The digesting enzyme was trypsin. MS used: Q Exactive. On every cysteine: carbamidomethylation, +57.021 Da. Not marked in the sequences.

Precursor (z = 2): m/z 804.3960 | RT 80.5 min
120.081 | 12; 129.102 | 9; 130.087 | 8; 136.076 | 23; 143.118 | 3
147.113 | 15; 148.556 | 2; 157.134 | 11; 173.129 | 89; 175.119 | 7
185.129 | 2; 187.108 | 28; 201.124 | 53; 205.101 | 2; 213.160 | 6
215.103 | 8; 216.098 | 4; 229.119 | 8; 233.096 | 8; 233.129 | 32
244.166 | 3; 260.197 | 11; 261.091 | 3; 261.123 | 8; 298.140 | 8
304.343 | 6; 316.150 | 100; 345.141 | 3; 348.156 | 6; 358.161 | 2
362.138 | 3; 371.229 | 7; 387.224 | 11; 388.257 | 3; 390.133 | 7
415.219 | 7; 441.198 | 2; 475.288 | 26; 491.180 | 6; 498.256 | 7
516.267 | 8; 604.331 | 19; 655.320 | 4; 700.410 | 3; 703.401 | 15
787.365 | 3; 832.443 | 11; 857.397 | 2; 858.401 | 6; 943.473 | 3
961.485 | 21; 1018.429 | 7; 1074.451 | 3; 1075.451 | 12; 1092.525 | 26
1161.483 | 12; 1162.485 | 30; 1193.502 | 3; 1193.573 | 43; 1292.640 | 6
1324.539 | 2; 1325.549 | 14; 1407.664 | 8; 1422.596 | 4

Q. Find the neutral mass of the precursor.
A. Mass (neutral) 1606.777 Da, computed as (m/z − 1.00728) × 2.

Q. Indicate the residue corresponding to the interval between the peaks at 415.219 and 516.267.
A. The spacing of 101.048 matches threonine (T), whose residue mass is 101.048.

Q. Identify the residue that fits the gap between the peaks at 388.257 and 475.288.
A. gap=87.031; residue=serine (S); residue mass=87.032

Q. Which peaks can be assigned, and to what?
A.
- y1+, 147.113
- y2+, 260.197
- y3+, 388.257
- y4+, 475.288
- y5+, 604.331
- y6+, 703.401
- y7+, 832.443
- y8+, 961.485
- y9+, 1092.525
- y10+, 1193.573
- y11+, 1292.640
- y12+, 1407.664
- b2+, 201.124
- b3+, 316.150
- b4+, 415.219
- b5+, 516.267
- y1-H2O+, 129.102
- y1-NH3+, 130.087
- y3-NH3+, 371.229
- y8-H2O+, 943.473
- b3-H2O+, 298.140
- b5-H2O+, 498.256
- a2+, 173.129
- a4+, 387.224
- int DV-CO, 187.108
- int TM-CO, 205.101
- int DV, 215.103
- int SQ, 216.098
- int LD, 229.119
- int TM, 233.096
- int ME, 261.091
- int ESQ, 345.141
- int EEV, 358.161
- int TME, 362.138
- int MEE, 390.133
- int TMEE, 491.180

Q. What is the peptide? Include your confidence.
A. SLDVTMEEVESQIK - 99%

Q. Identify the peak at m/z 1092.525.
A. That peak, m/z 1092.525, is y9+: the last 9 residues (MEEVESQIK), charge 1+.

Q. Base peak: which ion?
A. The ion b3+ accounts for m/z 316.150: the first 3 residues (SLD), charge 1+.

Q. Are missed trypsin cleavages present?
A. It has none.

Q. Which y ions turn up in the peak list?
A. y1, y2, y3, y4, y5, y6, y7, y8, y9, y10, y11 and y12.